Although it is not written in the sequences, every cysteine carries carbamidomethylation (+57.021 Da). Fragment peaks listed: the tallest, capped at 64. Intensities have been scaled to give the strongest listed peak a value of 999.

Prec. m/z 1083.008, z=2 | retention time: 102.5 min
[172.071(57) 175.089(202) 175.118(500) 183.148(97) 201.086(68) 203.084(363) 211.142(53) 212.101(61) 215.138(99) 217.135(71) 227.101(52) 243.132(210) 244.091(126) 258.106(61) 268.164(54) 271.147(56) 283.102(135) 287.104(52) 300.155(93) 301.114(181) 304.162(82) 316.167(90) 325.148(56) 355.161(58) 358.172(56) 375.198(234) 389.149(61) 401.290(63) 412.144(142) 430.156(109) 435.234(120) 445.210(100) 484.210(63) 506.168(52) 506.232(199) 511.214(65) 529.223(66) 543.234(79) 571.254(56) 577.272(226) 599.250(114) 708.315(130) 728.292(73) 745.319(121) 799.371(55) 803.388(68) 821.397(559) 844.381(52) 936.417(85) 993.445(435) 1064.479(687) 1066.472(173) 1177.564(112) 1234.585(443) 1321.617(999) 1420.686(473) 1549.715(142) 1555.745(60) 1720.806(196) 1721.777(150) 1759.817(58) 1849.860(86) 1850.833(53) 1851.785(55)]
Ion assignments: y1 (175.118), y2 (304.162), y3 (375.198), y4 (506.232), y5 (577.272), y6 (708.315), y7 (821.397), y8 (936.417), y9 (993.445), y10 (1064.479), y11 (1177.564), y12 (1234.585), y13 (1321.617), y14 (1420.686), y15 (1549.715), y17 (1720.806), b2 (203.084), b3 (316.167), b4 (445.210), b7 (745.319), b8 (844.381), y3-NH3 (358.172), y7-H2O (803.388), b6-NH3 (599.250), b7-NH3 (728.292), a2 (175.089), int. GN (172.071), int. AE (201.086), int. IE-CO (215.138), int. IE (243.132), int. NE (244.091), int. EGN-H2O (283.102), int. IEG (300.155), int. EGN (301.114), int. EGNE (430.156)
Peptide call: AMIEGNEVSGIAGDLMAMAER - 90%
Mods: none
Chemical formula: C88H149N25O32S3
Bonds covered: 18 of 20
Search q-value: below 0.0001
Protein: Putative 3-oxoadipate enol-lactonase (NITMOv2_4059, A0A0K2GHL3)
Taxon: Nitrospira moscoviensis
Neutral mass: 2164.001 Da

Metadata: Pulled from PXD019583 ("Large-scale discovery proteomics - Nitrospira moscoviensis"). Origin (species): Nitrospira moscoviensis. Conditions of this sample: run type: fraction series; strain: M-1; genome: NZ_CP011801.1; material: cells; medium: NOB mineral salts medium with nitrite; setting: membrane bioreactor, steady state; extract: soluble protein fraction, high pH reversed-phase fractionated; fraction: high pH fraction 6. Peptides were generated by digestion with trypsin. Instrument: Q Exactive.